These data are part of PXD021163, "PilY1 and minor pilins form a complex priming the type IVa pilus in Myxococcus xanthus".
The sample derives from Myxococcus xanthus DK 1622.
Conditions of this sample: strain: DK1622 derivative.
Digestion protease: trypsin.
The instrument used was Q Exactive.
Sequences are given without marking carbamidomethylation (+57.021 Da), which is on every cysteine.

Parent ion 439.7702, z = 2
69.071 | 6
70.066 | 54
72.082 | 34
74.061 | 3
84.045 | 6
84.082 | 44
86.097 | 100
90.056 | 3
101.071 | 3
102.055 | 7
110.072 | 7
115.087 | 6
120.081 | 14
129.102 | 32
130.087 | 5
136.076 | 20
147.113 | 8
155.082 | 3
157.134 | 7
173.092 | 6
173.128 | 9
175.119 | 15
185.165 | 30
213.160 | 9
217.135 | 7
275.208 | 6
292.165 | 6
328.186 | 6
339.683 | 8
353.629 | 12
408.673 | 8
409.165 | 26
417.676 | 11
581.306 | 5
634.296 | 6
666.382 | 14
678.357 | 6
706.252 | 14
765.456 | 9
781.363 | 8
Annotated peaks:
| m/z | ion |
|---|---|
| 147.113 | y1 +K |
| 275.208 | y2 +K |
| 666.382 | y5 +DLY |
| 765.456 | y6 +V |
| 213.160 | b2 +IV |
| 328.186 | b3 +D |
| 129.102 | y1-18 |
| 130.087 | y1-17 |
| 185.165 | a2 |
| 292.165 | int(YK) |
| 72.082 | imm V |
| 84.082 | imm K-17 |
| 86.097 | imm L/I |
| 136.076 | imm Y |
Best match: IVDLYKK
Posterior probability: 0.99
Mods: none | Molecular formula: C42H71N9O11 | Theoretical neutral mass: 877.5273 Da | Cleavages seen: 5 of 6 | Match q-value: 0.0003 | Source protein: Tetratricopeptide repeat protein (MXAN_4870, Q1D2U5) | Position in protein: 935-941 | Neutral mass: 877.526 Da | Order not shown by the fragments: L4-Y5